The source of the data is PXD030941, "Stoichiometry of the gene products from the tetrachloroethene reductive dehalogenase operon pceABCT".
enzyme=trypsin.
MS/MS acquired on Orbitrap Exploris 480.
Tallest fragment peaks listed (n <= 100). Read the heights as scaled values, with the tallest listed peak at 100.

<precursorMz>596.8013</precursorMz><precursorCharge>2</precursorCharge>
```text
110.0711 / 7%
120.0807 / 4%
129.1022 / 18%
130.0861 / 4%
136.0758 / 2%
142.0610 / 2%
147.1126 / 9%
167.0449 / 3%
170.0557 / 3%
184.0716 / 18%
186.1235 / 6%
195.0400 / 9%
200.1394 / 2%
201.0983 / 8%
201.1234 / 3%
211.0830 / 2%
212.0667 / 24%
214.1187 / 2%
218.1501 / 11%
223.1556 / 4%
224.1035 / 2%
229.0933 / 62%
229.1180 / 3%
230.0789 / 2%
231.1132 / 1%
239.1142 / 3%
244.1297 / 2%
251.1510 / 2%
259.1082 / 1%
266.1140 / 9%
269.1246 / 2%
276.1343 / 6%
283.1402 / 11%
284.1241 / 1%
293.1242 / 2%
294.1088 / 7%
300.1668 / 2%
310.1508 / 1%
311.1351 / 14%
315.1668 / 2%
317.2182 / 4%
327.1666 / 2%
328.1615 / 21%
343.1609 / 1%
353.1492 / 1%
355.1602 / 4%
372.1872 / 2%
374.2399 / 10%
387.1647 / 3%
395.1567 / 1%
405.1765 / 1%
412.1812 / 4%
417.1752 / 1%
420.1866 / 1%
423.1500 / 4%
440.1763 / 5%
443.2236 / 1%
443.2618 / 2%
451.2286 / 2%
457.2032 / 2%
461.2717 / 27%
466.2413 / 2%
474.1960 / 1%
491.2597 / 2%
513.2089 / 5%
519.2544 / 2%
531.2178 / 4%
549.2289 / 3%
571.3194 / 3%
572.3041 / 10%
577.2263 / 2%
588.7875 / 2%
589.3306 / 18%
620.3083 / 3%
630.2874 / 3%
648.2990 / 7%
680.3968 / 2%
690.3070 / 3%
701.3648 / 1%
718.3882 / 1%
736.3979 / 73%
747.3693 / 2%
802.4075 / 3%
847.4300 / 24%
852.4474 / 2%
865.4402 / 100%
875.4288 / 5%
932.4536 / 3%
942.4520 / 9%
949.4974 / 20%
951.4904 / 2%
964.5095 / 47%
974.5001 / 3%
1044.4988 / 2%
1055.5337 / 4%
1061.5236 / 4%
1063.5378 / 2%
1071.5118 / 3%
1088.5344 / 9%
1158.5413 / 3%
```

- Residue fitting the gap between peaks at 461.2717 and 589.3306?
  Observed 128.0589, residue mass 128.0586, matched to glutamine (Q).

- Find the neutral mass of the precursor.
  The calculation (m/z − 1.00728) × 2 returns 1191.588 Da.

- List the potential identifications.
  NNVEFQSGVAK - 99%

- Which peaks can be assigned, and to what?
  y1 = 147.1126; y2 = 218.1501; y3 = 317.2182; y4 = 374.2399; y5 = 461.2717; y6 = 589.3306; y7 = 736.3979; y8 = 865.4402; y9 = 964.5095; b2 = 229.0933; b3 = 328.1615; b4 = 457.2032; y1-H2O = 129.1022; y1-NH3 = 130.0861; y2-H2O = 200.1394; y2-NH3 = 201.1234; y5-H2O = 443.2618; y6-H2O = 571.3194; y6-NH3 = 572.3041; y7-H2O = 718.3882; y8-H2O = 847.4300; y10-NH3 = 1061.5236; b2-H2O = 211.0830; b2-NH3 = 212.0667; b3-H2O = 310.1508; b3-NH3 = 311.1351; b4-NH3 = 440.1763; a2 = 201.0983; a3 = 300.1668; int. NV-CO = 186.1235; int. NV = 214.1187; int. VE = 229.1180; int. SGV = 244.1297; int. FQ = 276.1343; int. SGVA = 315.1668; int. NVE = 343.1609; int. QSGV = 372.1872; int. EFQ-H2O = 387.1647; int. EFQ = 405.1765; int. FQSG = 420.1866; Imm-F = 120.0807

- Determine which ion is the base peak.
  At m/z 865.4402 the ion is y8, which denotes the last 8 residues (EFQSGVAK), charge 1+.

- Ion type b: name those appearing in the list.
  b2, b3 and b4.

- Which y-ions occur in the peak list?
  y1, y2, y3, y4, y5, y6, y7, y8 and y9.

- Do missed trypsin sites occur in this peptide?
  Missed sites: 0.